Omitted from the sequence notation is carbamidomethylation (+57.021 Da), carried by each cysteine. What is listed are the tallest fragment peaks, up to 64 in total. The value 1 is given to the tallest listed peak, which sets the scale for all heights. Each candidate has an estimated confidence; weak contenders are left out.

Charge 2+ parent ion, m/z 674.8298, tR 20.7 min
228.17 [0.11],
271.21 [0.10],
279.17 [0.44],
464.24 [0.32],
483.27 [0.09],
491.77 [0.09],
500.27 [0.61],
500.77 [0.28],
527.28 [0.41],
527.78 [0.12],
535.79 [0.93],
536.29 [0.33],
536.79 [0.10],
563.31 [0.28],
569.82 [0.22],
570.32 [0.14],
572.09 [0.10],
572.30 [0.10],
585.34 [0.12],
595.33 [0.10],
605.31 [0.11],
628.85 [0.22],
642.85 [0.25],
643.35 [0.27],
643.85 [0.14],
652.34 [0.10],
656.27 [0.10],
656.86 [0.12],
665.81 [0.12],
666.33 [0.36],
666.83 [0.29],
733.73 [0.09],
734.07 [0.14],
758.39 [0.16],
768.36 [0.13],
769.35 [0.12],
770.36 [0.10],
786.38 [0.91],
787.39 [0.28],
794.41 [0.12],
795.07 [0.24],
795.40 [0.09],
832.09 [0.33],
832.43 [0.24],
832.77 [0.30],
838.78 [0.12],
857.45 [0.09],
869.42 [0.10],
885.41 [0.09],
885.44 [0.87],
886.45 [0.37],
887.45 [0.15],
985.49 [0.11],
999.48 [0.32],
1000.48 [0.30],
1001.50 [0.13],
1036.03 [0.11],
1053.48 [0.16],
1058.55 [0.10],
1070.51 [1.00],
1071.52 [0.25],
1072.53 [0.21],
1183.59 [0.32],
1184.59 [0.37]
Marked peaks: 1070.51 (b10) | 535.79 (b10++) | 786.38 (b7) | 885.44 (b8) | 500.27 (b9++) | 279.17 (y2) | 886.45 (b8 iso1) | 1183.59 (b11) | 464.24 (y4) | 999.48 (b9) | 787.39 (b7 iso1) | 563.31 (y5) | 1071.52 (b10 iso1) | 1053.48 (b10-NH3) | 758.39 (a7) | 768.36 (b7-H2O) | 665.81 (prec-H2O++) | 656.27 (b6-NH3) | 857.45 (a8)
Assignment: KNNSNDIVNAIM(+15.99) (confidence 0.90)
Modifications: oxidation on M12; Formula: C54H93N17O21S; Calculated monoisotopic mass: 1347.6453 Da; Precursor error: -0.2 ppm; Share of listed intensity explained: 50%; Bonds covered: 5 of 11; Precursor neutral mass: 1347.645 Da; Peptide ends: one end was not made by the enzyme

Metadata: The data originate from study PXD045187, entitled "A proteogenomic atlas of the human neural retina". The biological material was derived from Homo sapiens. Sample details: material: neural retina; clinical group: healthy (no visual impairment). Digestion of the proteins employed chymotrypsin. Acquisition was done on timsTOF Pro 2. Low-resolution MS/MS; allow 0.5 m/z on fragment masses.